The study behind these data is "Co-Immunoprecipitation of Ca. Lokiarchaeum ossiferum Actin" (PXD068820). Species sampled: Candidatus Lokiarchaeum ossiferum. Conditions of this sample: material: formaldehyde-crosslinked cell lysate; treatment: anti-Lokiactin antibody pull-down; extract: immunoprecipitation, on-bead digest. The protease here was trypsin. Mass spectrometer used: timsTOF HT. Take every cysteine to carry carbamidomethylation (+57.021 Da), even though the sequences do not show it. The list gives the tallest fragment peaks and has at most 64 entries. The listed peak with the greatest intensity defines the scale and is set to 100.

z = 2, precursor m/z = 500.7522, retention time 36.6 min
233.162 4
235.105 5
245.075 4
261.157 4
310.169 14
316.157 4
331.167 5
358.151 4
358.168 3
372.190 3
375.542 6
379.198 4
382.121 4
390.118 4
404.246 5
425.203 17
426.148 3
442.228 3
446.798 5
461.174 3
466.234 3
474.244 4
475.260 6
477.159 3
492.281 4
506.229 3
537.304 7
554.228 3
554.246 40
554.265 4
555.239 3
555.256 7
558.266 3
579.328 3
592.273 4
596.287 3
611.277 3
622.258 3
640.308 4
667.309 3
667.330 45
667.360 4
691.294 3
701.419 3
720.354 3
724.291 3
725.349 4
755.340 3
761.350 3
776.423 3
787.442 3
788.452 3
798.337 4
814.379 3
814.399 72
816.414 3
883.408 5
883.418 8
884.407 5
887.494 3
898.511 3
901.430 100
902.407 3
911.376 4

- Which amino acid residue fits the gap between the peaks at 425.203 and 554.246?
  Gap of 129.043 observed, consistent with residue mass 129.043 for glutamate (E).

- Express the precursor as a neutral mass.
  Taking the proton mass 1.00728 off the m/z and then multiplying by 2 gives 999.490 Da.

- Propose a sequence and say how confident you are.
  VSFIEDYK
Reliability: 99%

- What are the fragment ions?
  245.075: internal ED | 425.203: y3 | 554.246: y4 | 667.330: y5 | 814.399: y6 | 883.418: y7-H2O | 884.407: y7-NH3 | 901.430: y7